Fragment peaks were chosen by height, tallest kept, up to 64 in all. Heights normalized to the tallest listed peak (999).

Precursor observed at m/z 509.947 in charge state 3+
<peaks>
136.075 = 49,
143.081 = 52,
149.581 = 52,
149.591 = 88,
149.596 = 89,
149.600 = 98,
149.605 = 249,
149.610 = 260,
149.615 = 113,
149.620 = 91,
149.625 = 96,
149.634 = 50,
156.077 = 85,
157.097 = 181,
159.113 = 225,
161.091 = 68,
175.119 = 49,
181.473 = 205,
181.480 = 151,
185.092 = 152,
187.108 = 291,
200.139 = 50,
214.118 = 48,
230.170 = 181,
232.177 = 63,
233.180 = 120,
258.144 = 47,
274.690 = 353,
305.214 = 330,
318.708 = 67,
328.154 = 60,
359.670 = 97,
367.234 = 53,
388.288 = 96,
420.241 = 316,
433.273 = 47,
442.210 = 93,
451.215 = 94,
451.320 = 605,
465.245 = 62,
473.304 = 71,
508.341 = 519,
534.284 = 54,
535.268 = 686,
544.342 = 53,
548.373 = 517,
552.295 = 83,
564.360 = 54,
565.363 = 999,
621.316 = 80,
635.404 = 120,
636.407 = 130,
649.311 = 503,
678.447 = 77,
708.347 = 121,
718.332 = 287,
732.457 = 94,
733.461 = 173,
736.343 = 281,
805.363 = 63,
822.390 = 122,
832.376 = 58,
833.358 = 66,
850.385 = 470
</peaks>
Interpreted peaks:
- y1 +K(tmtpro), 451.320
- y2 +G, 508.341
- y3 +G, 565.363
- y4 +L, 678.447
- b1 +(tmtpro)-D, 420.241
- b2 +D, 535.268
- b3 +N, 649.311
- b4 +S, 736.343
- b5 +N, 850.385
- b4-H2O, 718.332
- b5-H2O, 832.376
- b5-NH3, 833.358
- a3, 621.316
- a4, 708.347
- a5, 822.390
- cleaved tag, 305.214
Possible sequences:
* (tmtpro)-DDNSNLGGK(tmtpro) [99%]
Monoisotopic mass: 1526.8186 Da | Intensity explained: 49% | Bond coverage: 8 of 8 | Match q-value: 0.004 | Taxon: Mus musculus | Neutral mass: 1526.819 Da

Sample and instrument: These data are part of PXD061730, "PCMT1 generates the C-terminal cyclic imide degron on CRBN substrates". Organisms in this study: Homo sapiens and Mus musculus. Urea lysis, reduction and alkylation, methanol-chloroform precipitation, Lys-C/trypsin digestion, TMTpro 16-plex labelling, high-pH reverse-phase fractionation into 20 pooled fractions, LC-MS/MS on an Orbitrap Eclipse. Recorded for this sample: run type: fraction series; material: hippocampus; tmt channels: wild type and Crbn knockout mice (4 each); fraction: 14. The peptides result from digestion with trypsin. Fragmentation was carried out by HCD, with Orbitrap Eclipse as the instrument.